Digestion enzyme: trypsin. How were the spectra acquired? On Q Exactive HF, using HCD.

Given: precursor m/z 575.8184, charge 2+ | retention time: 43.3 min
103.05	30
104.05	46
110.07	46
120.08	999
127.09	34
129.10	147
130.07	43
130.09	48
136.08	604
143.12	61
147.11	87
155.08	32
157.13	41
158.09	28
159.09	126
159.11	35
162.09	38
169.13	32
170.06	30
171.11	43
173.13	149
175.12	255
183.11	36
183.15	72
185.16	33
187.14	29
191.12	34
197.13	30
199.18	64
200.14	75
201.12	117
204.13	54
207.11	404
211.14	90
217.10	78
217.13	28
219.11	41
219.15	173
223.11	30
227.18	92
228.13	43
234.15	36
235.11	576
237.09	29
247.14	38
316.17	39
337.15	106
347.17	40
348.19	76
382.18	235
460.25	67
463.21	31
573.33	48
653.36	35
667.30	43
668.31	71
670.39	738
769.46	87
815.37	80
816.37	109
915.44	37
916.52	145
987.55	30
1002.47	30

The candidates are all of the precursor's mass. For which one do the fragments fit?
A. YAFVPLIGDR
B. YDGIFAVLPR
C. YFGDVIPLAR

(A)
Matching the b and y ions to the spectrum gives 9 for A, 3 for B and 2 for C.

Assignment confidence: almost certain, 99%
Labelled peaks:
120.08  immonium F
670.39  y6
136.08  immonium Y
235.11  b2
207.11  a2
175.12  y1
382.18  b3
219.15  internal-FV-28
916.52  y8
227.18  internal-LI
211.14  internal-PL
769.46  y7
217.10  b2-18
183.15  internal-PL-28
460.25  y4
199.18  internal-LI-28
143.12  internal-IG-28
573.33  y5
171.11  internal-IG
219.11  internal-AF
347.17  y3
247.14  internal-FV
653.36  y6-17
191.12  internal-AF-28
169.13  internal-VP-28
197.13  internal-VP
158.09  y1-17